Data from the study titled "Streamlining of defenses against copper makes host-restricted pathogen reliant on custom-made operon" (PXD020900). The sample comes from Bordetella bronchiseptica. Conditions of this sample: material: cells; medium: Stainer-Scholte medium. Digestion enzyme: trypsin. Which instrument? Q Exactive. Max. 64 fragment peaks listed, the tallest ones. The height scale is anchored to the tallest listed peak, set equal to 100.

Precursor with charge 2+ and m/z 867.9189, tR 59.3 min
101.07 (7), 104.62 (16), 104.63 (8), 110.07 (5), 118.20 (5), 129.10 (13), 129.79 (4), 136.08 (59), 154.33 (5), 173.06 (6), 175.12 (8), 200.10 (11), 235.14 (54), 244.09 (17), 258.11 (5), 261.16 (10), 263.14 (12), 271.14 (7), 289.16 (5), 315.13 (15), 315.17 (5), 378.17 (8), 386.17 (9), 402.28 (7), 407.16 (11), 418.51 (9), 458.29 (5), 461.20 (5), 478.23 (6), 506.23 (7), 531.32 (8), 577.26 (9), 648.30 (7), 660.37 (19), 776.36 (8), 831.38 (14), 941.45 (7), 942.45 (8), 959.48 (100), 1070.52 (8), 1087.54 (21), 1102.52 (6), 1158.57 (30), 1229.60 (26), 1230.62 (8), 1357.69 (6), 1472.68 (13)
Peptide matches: {"YVDGAAAQPSDEEVRK": "very high, 99%"}
Calculated monoisotopic mass: 1733.8220 Da; Precursor error: +0.7 ppm; Share of listed intensity explained: 77%; From protein: Receptor family ligand-binding protein (L490_1548, A0ABR4R950); Residues: 382-397; Species: Bordetella bronchiseptica
Interpreted peaks:
959.48,y8
136.08,immonium Y
235.14,a2
1158.57,y10
1229.60,y11
1087.54,y9
660.37,y5
244.09,internal DGA
315.13,internal DGAA
1472.68,y14
129.10,y1-H2O
263.14,b2
200.10,internal AQ
577.26,b6
531.32,y4
1070.52,y9-NH3
378.17,b3
942.45,y8-NH3
776.36,b8
271.14,internal AAQ
506.23,b5
648.30,b7
402.28,y3
101.07,immonium Q
173.06,internal DG
1357.69,y13
478.23,a5